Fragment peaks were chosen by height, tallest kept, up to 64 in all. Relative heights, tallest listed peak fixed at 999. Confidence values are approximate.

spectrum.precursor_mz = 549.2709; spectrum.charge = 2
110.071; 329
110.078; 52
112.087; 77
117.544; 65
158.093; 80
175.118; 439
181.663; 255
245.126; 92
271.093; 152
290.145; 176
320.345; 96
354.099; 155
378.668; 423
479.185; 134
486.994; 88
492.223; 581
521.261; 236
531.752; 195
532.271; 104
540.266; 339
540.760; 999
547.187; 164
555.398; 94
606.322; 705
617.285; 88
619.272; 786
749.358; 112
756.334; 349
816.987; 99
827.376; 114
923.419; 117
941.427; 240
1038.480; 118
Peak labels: 112.087 immonium R-NH3 | 158.093 y1-NH3 | 175.118 y1 | 245.126 y2-NH3 | 492.223 b4 | 532.271 y5-NH3 | 540.266 precursor-H2O++ | 540.760 precursor-NH3++ | 606.322 y6 | 749.358 b7 | 923.419 b9 | 941.427 y9
Peptide call: RGYDGVTSSR (strong, 90%)
Formula: C44H72N16O17 | Bonds covered: 4 of 9 | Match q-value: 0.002

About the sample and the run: Taxonomy: Mycobacterium tuberculosis H37Rv. Proteins were digested with trypsin. Analysis was carried out on Orbitrap Eclipse.